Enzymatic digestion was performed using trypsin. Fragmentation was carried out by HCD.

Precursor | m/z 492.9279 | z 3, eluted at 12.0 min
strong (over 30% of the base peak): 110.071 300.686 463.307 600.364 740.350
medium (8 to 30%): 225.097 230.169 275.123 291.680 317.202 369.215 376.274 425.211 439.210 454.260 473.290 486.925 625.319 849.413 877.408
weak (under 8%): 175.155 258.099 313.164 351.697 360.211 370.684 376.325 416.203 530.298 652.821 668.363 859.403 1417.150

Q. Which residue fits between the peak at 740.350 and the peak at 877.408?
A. The peaks are 137.058 apart, matching histidine (H) with residue mass 137.059.

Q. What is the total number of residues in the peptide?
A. Its length is 9 residues.

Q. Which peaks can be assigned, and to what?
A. 376.27 y1 +K(+229.16); 463.31 y2 +S; 600.36 y3 +H; 300.69 y3^2; 369.22 y4^2 +H; 317.20 b1 +(+229.16)-S; 454.26 b2 +H; 625.32 b4 +GN; 313.16 b4^2; 740.35 b5 +D; 877.41 b6 +H; 439.21 b6^2; 291.68 y3-H2O^2; 360.21 y4-H2O^2; 859.40 b6-H2O; 849.41 a6; 486.93 p-H2O^3; 225.10 internal HS; 275.12 internal HH; 110.07 immonium H; 230.17 whole tag

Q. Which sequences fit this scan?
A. (+229.16)-SHGNDHHSK(+229.16)
Certainty: confident